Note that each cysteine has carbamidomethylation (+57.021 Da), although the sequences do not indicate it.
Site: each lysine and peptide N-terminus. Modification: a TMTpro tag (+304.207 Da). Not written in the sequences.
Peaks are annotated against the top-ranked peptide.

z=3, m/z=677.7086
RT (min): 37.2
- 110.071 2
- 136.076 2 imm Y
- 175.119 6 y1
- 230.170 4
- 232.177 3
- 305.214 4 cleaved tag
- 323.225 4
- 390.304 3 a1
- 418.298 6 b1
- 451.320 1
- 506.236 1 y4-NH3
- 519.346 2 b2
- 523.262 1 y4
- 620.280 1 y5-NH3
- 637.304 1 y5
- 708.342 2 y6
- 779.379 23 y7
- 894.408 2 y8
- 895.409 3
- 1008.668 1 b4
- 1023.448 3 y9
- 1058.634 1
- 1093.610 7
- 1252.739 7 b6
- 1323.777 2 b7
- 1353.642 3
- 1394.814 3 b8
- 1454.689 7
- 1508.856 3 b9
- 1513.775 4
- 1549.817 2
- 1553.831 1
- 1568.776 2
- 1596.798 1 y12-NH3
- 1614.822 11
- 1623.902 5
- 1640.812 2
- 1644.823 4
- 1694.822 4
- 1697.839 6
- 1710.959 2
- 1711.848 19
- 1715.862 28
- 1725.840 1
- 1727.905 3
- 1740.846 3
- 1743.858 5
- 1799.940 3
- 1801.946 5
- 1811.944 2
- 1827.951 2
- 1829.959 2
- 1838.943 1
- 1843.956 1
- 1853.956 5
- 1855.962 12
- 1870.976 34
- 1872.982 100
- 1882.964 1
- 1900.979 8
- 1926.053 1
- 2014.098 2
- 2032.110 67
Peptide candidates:
  ITGKEDAANNYAR (confident, 99%)
Precursor error: -0.1 ppm
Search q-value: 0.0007

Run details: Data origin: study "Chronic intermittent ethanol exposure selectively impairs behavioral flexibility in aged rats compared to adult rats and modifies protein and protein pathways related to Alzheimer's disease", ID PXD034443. The biological source of the sample is Rattus norvegicus. Conditions of this sample: material: hippocampus; time: aged (70 weeks old at start); tmt mix: ethanol gavage and water gavage rats; fraction: 6. The peptides result from digestion with trypsin. The data come from Q Exactive HF.